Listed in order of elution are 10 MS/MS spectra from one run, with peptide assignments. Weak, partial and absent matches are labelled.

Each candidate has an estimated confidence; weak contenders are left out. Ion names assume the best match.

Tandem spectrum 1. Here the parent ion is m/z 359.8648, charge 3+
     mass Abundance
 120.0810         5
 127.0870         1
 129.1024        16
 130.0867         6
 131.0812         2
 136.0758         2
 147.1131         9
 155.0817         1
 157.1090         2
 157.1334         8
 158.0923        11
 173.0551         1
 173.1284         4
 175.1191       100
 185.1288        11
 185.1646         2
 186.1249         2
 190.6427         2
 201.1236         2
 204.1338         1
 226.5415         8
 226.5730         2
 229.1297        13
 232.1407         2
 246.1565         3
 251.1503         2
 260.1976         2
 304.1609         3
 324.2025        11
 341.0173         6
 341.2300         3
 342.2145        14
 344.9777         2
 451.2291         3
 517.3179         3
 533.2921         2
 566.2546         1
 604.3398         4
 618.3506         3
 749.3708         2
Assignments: {"175.1191": "y1", "158.0923": "y1-17", "120.0810": "imm F", "304.1609": "y2", "451.2291": "y3", "190.6427": "b3-18^2+", "157.1090": "y1-18", "566.2546": "y4"}
Best candidate: RKLNDFER
P(correct): 70%

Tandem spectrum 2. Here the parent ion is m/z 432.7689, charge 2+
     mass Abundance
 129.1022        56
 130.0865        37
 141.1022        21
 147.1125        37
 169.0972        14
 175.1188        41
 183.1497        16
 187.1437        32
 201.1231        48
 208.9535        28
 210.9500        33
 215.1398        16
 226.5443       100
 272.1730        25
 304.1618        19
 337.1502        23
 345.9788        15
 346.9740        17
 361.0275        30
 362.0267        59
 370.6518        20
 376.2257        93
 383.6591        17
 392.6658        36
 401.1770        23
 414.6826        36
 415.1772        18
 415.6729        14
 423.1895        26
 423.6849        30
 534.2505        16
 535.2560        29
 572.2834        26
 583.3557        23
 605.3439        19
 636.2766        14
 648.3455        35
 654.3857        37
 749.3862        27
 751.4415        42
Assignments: none
Best candidate: no reliable match

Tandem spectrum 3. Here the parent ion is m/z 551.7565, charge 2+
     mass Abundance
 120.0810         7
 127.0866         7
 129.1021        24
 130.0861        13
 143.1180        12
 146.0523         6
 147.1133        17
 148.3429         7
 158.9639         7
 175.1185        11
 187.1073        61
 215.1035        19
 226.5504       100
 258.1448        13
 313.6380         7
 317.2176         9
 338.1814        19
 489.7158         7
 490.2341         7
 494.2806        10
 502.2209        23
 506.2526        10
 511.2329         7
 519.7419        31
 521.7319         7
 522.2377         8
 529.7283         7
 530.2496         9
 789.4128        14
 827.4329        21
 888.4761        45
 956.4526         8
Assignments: none
Best candidate: unidentified

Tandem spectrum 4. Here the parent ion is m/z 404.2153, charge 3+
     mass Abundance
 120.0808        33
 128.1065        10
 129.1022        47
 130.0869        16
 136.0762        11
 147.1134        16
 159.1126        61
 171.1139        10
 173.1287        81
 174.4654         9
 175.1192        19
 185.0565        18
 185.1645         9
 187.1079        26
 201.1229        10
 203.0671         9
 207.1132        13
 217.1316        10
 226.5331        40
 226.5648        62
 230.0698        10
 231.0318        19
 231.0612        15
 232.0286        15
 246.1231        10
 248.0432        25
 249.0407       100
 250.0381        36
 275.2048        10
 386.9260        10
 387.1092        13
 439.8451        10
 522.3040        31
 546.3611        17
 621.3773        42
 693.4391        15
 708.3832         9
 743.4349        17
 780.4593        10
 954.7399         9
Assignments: {"173.1287": "a2", "129.1022": "y1-18", "120.0808": "imm F", "546.3611": "y5", "130.0869": "y1-17", "147.1134": "y1", "693.4391": "y6", "201.1229": "b2", "780.4593": "y7", "275.2048": "y2"}
Best candidate: SIDDSFSALKK
P(correct): 95%
Mods: none | Formula: C53H87N13O19

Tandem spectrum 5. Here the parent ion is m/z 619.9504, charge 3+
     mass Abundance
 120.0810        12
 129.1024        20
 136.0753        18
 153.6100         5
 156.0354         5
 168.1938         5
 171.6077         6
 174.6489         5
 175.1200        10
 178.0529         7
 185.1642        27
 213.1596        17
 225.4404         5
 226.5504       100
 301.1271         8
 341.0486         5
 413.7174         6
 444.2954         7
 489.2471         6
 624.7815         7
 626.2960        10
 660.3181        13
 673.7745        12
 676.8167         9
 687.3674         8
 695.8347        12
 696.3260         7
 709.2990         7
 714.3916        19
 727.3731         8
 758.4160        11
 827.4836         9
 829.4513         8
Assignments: none
Best candidate: unassigned

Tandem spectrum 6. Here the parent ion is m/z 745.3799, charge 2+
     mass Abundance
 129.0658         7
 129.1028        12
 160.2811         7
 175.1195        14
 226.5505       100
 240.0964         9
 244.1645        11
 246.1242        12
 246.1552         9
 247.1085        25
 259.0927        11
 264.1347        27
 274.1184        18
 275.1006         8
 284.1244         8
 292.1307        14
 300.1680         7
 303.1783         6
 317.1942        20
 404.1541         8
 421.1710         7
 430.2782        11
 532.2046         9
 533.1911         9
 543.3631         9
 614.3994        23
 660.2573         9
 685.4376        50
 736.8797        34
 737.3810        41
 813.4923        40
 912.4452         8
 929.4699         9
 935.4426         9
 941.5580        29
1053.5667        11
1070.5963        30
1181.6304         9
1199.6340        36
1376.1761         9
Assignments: none
Best candidate: unknown

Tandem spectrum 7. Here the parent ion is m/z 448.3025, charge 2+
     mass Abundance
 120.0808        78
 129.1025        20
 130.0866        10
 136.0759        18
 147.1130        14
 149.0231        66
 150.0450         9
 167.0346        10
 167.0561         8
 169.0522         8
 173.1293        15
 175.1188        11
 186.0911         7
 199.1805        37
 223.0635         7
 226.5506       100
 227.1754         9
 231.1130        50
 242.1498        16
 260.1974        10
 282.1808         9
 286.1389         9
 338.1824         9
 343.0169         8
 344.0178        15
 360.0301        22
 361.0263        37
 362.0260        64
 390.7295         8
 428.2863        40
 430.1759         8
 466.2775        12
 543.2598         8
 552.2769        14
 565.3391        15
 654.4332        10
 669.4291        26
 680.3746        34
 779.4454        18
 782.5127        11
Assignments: {"428.2863": "y4", "199.1805": "a2", "669.4291": "y6", "129.1025": "y1-18", "147.1130": "y1", "782.5127": "y7", "260.1974": "y2", "130.0866": "y1-17", "227.1754": "b2"}
Best candidate: ILLQPALK
P(correct): 80%

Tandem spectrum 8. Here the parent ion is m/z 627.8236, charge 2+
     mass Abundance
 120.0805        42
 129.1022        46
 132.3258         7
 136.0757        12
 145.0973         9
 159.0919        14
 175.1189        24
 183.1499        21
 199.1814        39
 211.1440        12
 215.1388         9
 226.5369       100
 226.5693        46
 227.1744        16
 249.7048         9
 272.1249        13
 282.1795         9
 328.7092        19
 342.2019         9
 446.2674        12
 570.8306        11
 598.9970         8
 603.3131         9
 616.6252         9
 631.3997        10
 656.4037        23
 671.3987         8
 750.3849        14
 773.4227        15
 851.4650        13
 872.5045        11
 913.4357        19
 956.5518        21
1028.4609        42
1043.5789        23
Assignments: {"120.0805": "imm F", "1028.4609": "y8", "199.1814": "a2", "175.1189": "y1", "913.4357": "y7", "227.1744": "b2", "750.3849": "y6", "136.0757": "imm Y", "603.3131": "y5", "342.2019": "b3"}
Best candidate: LIDYFEGIER
P(correct): 85%
Mods: none | Formula: C58H87N13O18

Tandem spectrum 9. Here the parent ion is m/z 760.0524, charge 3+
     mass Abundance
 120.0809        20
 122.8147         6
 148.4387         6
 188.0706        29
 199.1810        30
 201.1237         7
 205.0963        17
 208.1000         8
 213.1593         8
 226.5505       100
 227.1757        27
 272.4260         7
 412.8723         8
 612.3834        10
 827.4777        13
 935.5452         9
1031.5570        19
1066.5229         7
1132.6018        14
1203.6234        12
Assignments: {"120.0809": "imm F", "1031.5570": "y10", "1132.6018": "y11", "827.4777": "y8", "612.3834": "y6", "1066.5229": "y19-17^2+"}
Best candidate: EHSWFFAQLTGFTNPGIVAR
P(correct): 60%

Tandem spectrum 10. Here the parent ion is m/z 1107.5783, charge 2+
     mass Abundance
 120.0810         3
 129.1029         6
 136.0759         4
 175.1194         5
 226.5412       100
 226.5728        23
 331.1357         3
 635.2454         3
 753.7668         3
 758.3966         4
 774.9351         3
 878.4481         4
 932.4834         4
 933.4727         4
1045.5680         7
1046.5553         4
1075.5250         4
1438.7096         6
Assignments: none
Best candidate: no peptide assigned

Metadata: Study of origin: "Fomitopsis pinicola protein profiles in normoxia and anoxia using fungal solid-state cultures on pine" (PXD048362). Sample source (organism): Fomitopsis pinicola. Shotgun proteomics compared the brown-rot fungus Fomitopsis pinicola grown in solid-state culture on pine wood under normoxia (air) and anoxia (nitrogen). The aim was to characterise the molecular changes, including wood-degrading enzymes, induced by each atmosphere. Digestion: trypsin. MS used: Orbitrap Exploris 480.